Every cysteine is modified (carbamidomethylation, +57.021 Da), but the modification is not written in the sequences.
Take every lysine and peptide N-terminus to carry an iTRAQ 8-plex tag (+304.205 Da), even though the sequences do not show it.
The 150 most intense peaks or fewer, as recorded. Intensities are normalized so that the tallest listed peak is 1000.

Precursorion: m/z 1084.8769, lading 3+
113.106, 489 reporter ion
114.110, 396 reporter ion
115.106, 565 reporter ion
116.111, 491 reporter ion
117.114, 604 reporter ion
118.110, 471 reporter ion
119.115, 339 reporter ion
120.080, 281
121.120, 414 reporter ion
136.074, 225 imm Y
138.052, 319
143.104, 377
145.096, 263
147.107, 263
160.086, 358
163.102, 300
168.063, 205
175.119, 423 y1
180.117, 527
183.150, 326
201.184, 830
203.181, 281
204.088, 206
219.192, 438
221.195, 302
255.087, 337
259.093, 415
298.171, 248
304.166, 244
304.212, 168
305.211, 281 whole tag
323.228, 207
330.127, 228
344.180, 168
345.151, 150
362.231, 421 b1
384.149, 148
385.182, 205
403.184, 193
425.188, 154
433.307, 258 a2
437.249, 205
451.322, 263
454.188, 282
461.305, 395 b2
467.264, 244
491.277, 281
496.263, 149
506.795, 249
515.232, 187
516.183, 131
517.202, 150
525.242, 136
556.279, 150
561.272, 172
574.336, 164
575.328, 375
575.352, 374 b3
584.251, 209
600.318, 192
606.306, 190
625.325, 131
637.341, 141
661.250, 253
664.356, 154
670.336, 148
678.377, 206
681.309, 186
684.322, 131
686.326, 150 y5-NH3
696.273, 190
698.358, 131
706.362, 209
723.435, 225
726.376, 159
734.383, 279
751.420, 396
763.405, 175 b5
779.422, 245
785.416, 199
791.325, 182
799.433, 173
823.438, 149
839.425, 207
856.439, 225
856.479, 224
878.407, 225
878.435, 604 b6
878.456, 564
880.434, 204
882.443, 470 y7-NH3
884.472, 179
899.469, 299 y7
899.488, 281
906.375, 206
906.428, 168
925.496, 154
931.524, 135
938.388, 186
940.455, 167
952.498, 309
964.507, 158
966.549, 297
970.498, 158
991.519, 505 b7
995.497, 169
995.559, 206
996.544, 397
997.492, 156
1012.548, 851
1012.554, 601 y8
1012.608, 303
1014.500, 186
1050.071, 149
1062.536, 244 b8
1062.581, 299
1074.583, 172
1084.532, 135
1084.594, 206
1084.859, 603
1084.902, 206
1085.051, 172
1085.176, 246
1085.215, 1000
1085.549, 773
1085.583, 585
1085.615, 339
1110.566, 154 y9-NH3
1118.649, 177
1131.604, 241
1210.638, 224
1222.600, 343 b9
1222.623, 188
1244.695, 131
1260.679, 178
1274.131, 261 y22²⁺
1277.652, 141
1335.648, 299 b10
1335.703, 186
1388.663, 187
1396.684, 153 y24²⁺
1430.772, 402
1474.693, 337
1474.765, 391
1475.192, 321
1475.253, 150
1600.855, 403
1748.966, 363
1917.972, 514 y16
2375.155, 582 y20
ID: GVNMGDLACLPISSGWYDLPVEENRR (confidence 99%)
Chemical formula: C134[13C]7H222N39[15N]O44S2
Monoisotopic mass: 3251.6010 Da
Precursor error: +2.4 ppm
Share of listed intensity explained: 27%
Neutral mass: 3251.609 Da
Order taken from the database: P11-D18, P20-R25

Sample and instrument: The sample is from Arachis hypogaea. Conditions of this sample: run type: fraction series; material: shell; extract: high-pH reversed-phase peptide fraction; itraq channels: mixed treatment conditions. The proteins had been digested by trypsin. Measured on TripleTOF 5600.